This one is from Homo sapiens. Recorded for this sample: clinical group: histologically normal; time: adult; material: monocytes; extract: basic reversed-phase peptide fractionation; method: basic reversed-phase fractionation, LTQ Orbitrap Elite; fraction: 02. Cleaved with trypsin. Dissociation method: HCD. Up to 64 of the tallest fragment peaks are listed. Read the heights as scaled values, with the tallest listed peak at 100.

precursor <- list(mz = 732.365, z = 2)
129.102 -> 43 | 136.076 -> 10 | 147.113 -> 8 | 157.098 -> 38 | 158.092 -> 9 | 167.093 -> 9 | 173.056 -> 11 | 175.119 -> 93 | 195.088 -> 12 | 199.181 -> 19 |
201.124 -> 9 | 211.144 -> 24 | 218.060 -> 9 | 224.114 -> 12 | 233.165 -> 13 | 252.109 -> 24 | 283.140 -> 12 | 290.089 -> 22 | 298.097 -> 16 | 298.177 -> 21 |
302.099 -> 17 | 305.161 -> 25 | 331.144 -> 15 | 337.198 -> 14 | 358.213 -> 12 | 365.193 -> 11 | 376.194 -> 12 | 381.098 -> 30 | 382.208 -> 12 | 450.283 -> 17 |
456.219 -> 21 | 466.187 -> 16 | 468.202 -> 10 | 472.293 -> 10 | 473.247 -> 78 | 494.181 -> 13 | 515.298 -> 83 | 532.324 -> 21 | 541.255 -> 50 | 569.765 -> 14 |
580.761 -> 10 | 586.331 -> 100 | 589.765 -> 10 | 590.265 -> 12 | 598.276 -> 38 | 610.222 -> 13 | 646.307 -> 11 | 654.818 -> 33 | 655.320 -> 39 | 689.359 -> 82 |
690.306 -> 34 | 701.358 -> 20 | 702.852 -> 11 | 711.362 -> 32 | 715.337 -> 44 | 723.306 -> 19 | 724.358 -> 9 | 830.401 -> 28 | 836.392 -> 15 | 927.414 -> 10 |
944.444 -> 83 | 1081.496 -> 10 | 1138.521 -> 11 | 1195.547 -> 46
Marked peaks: 175.119 [y1 +R], 376.194 [y3 +SN], 473.247 [y4 +P], 586.331 [y5 +L], 701.358 [y6 +D], 830.401 [y7 +E], 944.444 [y8 +N], 1081.496 [y9 +H], 541.255 [y9^2], 1138.521 [y10 +G], 569.765 [y10^2], 1195.547 [y11 +G], 598.276 [y11^2], 654.818 [y12^2 +L], 158.092 [y1-NH3], 456.219 [y4-NH3], 927.414 [y8-NH3], 589.765 [y11-NH3^2], 646.307 [y12-NH3^2], 167.093 [int GH-CO], 195.088 [int GH], 211.144 [int LP], 224.114 [int HN-CO], 252.109 [int HN], 298.177 [int LPS], 365.193 [int LGGH], 590.265 [y11-NH3^2 13C], 655.320 [y12^2 13C]
Call: [Acetyl]-LLGGHNEDLPSNR - very high
Modified residues: acetylation on the N-terminus
Formula: C61H98N20O22
Calculated mass: 1462.7165 Da
Explained intensity: 52%
Taxon: Homo sapiens
Observed mass: 1462.715 Da
Residues whose order the peaks leave open: S11-N12